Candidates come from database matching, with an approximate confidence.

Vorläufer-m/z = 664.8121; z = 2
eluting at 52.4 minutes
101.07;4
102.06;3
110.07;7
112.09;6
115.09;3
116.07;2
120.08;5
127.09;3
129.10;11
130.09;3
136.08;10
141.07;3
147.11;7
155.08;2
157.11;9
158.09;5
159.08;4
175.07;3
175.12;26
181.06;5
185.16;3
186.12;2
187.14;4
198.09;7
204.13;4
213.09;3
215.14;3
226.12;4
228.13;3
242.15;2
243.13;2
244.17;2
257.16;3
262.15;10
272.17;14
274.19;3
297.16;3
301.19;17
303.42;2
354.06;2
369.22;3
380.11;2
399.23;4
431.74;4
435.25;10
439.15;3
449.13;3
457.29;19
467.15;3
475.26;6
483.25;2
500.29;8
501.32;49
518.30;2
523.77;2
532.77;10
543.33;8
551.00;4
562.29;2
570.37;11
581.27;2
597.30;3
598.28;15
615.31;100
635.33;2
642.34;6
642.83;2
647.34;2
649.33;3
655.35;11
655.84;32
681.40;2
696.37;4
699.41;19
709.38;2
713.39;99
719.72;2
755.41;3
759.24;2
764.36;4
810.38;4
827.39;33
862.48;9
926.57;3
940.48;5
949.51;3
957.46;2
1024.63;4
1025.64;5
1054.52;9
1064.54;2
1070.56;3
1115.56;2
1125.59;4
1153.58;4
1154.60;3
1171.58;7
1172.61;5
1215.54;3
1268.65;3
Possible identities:
1. LC[+47.9847]DSYEIRPGK - 90%
Calculated monoisotopic mass: 1327.6078 Da
Mass error: +1.4 ppm
Share of listed intensity explained: 21%
Backbone bonds with an ion: 10 of 10
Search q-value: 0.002
Protein match: Heterogeneous nuclear ribonucleoprotein R (HNRNPR, O43390)
Location: 225-235
Organism: Homo sapiens
Order not shown by the fragments: none
Fragment annotation:
- imm(E), 102.06
- imm(R-NH3), 112.09
- y1-H2O, 129.10
- y1-NH3, 130.09
- imm(Y), 136.08
- y1, 147.11
- y2-H2O, 186.12
- y2, 204.13
- y3, 301.19
- b3, 380.11
- y7(2+), 431.74
- a4, 439.15
- b4-H2O, 449.13
- y4, 457.29
- b4, 467.15
- y8(2+), 475.26
- y9-H2O(2+), 523.77
- y9(2+), 532.77
- y5, 570.37
- y6-H2O, 681.40
- y6, 699.41
- b6, 759.24
- y7, 862.48
- y8, 949.51
- y9, 1064.54
- y10, 1215.54

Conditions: The sample derives from Homo sapiens. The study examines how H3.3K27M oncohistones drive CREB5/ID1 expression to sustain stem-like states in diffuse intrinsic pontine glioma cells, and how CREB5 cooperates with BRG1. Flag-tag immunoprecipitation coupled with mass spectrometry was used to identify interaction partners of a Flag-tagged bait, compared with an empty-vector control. Protein digestion was performed with trypsin. Instrument: Q Exactive HF, HCD.